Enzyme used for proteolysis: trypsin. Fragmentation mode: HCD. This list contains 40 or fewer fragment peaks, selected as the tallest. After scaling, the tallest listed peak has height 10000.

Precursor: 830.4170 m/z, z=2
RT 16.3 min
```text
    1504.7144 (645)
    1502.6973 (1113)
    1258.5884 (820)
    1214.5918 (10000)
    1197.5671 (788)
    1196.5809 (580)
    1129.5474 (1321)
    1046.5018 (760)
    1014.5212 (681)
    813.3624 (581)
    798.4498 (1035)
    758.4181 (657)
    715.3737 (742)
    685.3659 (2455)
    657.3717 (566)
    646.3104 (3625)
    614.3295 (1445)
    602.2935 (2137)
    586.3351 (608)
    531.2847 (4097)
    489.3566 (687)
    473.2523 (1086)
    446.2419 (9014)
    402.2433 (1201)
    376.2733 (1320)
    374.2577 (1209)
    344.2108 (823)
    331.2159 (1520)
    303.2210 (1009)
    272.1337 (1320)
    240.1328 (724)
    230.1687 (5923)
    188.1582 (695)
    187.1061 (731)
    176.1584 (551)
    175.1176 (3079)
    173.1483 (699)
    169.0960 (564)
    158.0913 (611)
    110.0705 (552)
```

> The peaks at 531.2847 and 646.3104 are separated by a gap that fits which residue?
The two peaks differ by 115.0257; this matches aspartate (D), residue mass 115.0269.

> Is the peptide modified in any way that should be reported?
Yes. To report: a TMT 6/10/11-plex tag on the N-terminus.

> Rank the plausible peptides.
[TMT6plex]-TDPAALTDDEINR - 99%

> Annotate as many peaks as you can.
m/z 1214.59: y11
m/z 446.24: b2
m/z 230.17: tag ion
m/z 531.28: y4
m/z 646.31: y5
m/z 175.12: y1
m/z 685.37: b5
m/z 331.22: b1
m/z 614.33: b4
m/z 1129.55: b9
m/z 272.13: y2-NH3
m/z 402.24: y3
m/z 798.45: b6
m/z 303.22: a1
m/z 1258.59: b10
m/z 1197.57: y11-NH3
m/z 1046.50: y9
m/z 240.13: internal-PAA
m/z 1014.52: b8
m/z 158.09: y1-NH3
m/z 586.34: a4
m/z 1196.58: y11-H2O
m/z 657.37: a5
m/z 169.10: internal-PA

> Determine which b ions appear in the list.
b1, b2, b4, b5, b6, b8, b9 and b10.